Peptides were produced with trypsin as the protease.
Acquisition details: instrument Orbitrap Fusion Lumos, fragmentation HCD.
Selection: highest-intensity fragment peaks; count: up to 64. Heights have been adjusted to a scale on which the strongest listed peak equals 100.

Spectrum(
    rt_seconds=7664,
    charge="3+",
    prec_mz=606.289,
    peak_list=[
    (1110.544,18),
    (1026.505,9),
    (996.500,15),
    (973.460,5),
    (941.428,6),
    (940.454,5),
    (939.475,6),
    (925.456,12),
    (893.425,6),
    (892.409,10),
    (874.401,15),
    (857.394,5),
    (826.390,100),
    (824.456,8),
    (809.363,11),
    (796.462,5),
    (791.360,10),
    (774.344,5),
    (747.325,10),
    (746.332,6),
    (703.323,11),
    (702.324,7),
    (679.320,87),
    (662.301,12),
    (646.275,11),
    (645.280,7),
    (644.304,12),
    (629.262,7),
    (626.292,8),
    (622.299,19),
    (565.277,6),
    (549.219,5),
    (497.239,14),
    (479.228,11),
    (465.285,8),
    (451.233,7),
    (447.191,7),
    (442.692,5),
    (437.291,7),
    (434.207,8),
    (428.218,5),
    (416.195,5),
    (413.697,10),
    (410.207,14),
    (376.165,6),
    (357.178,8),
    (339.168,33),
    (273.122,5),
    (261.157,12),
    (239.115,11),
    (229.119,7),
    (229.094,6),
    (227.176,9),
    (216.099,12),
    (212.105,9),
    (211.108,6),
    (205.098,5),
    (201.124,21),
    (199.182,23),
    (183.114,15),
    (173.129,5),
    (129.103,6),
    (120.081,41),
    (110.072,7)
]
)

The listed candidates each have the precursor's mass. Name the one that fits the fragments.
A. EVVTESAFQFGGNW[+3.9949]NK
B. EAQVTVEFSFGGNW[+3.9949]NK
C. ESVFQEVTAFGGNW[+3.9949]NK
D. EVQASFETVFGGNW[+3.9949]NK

EVQASFETVFGGNW[+3.9949]NK, listed as D. The b and y ions that match come to 8 for A, 8 for B, 7 for C and 14 for D.

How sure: 90%
Annotation:
y_7: 826.390
y_6: 679.320
F immonium: 120.081
b_3-H2O: 339.168
a_2: 201.124
y_5: 622.299
b_8-H2O: 874.401
b_5-H2O: 497.239
b_4-H2O: 410.207
y_2: 261.157
b_6-H2O: 644.304
y_8: 925.456
y_7-NH3: 809.363
b_7: 791.360
b_8: 892.409
y_7++: 413.697
y_9: 1026.505
y_3-NH3: 434.207
b_3: 357.178
y_3: 451.233
b_2: 229.119
b_2-H2O: 211.108
y_1-H2O: 129.103
int(FGGN): 376.165
y_4: 565.277
int(GGN): 229.094
b_4: 428.218
int(FG): 205.098
b_9-H2O: 973.460